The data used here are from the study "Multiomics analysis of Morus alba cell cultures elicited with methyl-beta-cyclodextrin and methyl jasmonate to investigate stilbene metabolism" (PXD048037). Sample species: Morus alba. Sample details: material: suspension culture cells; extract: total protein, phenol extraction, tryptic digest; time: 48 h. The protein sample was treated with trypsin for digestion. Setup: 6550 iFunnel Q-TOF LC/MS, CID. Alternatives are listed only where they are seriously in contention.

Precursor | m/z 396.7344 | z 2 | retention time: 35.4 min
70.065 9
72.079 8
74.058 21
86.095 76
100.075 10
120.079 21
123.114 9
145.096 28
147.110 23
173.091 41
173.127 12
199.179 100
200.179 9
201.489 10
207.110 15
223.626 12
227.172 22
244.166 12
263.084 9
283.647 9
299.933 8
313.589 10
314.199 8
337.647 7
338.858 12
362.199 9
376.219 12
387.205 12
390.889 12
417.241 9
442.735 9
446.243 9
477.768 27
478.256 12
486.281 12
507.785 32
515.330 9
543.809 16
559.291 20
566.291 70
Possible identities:
1. LIFGNTK	55%
Observed mass: 791.454 Da
Assignments:
70.065 9 n/a
72.079 8 n/a
74.058 21 T immonium
86.095 76 L/I immonium
100.075 10 n/a
120.079 21 F immonium
123.114 9 n/a
145.096 28 n/a
147.110 23 y1
173.091 41 n/a
173.127 12 n/a
199.179 100 a2
200.179 9 n/a
201.489 10 n/a
207.110 15 n/a
223.626 12 n/a
227.172 22 b2
244.166 12 n/a
263.084 9 n/a
283.647 9 y5²⁺
299.933 8 n/a
313.589 10 n/a
314.199 8 n/a
337.647 7 n/a
338.858 12 n/a
362.199 9 y3
376.219 12 n/a
387.205 12 n/a
390.889 12 n/a
417.241 9 n/a
442.735 9 n/a
446.243 9 n/a
477.768 27 n/a
478.256 12 n/a
486.281 12 n/a
507.785 32 n/a
515.330 9 n/a
543.809 16 n/a
559.291 20 n/a
566.291 70 y5